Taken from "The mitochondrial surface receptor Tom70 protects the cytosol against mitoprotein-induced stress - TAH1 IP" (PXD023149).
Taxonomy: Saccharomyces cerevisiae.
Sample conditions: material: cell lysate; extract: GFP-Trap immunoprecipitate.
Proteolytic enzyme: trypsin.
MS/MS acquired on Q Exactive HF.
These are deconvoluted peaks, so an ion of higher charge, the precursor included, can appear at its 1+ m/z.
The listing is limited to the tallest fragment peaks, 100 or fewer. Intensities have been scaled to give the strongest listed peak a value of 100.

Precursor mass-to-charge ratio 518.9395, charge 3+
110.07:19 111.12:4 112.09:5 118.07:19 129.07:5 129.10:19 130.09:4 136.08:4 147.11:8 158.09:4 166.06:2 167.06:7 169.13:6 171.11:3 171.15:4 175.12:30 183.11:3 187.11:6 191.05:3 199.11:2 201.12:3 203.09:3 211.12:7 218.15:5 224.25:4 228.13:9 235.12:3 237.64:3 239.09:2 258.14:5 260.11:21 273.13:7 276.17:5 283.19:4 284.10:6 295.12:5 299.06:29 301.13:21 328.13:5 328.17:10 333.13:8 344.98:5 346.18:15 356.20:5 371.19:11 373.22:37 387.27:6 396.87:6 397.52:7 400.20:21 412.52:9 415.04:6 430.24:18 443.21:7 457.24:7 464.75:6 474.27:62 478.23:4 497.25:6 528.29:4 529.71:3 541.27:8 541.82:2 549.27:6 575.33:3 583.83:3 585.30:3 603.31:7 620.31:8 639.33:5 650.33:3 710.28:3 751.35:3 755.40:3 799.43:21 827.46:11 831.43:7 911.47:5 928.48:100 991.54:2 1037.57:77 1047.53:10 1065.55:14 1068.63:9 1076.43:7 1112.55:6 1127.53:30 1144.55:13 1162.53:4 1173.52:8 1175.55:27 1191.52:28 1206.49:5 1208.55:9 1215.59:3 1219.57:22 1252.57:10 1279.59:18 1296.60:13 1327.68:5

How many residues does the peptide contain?
It has 14 residues.

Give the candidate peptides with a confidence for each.
AGVVYHPSNNELVR, probability 99%

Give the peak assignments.
m/z 175.12: y1
m/z 387.27: y3
m/z 831.43: y7
m/z 928.48: y8
m/z 464.75: y8(2+)
m/z 1065.55: y9
m/z 1327.68: y11
m/z 129.07: b2
m/z 228.13: b3
m/z 158.09: y1-NH3
m/z 911.47: y8-NH3
m/z 1047.53: y9-H2O
m/z 400.20: internal-VYH
m/z 110.07: H immonium
m/z 112.09: R-NH3 immonium
m/z 136.08: Y immonium

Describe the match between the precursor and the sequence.
The calculated value is m/z 518.9390, and the resulting error is +1.0 ppm.